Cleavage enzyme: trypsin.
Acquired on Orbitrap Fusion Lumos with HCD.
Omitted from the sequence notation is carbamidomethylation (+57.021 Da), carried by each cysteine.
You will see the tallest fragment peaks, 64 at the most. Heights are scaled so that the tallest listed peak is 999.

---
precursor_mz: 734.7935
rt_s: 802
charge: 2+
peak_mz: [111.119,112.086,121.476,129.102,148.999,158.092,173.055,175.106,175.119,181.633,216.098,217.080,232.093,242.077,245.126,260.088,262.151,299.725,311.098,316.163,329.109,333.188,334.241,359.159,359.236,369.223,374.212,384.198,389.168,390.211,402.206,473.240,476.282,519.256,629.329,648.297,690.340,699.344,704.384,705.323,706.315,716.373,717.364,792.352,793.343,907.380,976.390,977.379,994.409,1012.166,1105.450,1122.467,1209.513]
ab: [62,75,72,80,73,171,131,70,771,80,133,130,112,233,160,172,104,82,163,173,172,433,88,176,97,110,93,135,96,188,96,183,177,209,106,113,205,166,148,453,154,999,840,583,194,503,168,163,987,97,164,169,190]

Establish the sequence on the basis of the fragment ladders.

At charge 2+, a precursor m/z of 734.7935 gives a neutral mass of 1467.572 Da.

y series from the C-terminal end, starting value H2O + H+ (19.018):
y1 175.119: +156.101 = R
y2 262.151: +87.032 = S
y3 390.211: +128.060 = Q
y4 519.256: +129.045 = E
y5 648.297: +129.041 = E
y6 705.323: +57.026 = G
y7 792.352: +87.029 = S
y8 907.380: +115.028 = D
y9 994.409: +87.029 = S
y10 1122.467: +128.058 = Q
y11 1209.513: +87.046 = S
Intact peptide (MH+) less the final y ion: 259.07 = an unresolved gap

b series, reading in from the N-terminus, initial value a proton (1.007):
b2 173.055: +172.048 = a mass that would fit D + G
b3 260.088: +87.033 = S

Together the steps give <gap 172.048>SSQSDSGEEQSR, with each open stretch written as its mass.

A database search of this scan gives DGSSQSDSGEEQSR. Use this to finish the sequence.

Gap 172.048 -> DG (172.048)
Whole peptide: calculated 1467.571 Da, measured 1467.572.

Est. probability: 0.99
Fragment annotation: immonium R-17 112.09; y1-17 158.09; b2 173.06; y1 175.12; int(SQ) 216.10; a3 232.09; b3-18 242.08; y2-17 245.13; b3 260.09; y2 262.15; b4-18 329.11; y3 390.21; y4 519.26; y5 648.30; y6 705.32; y7 792.35; y8 907.38; y9-18 976.39; y9-17 977.38; y9 994.41; y10-17 1105.45; y10 1122.47; y11 1209.51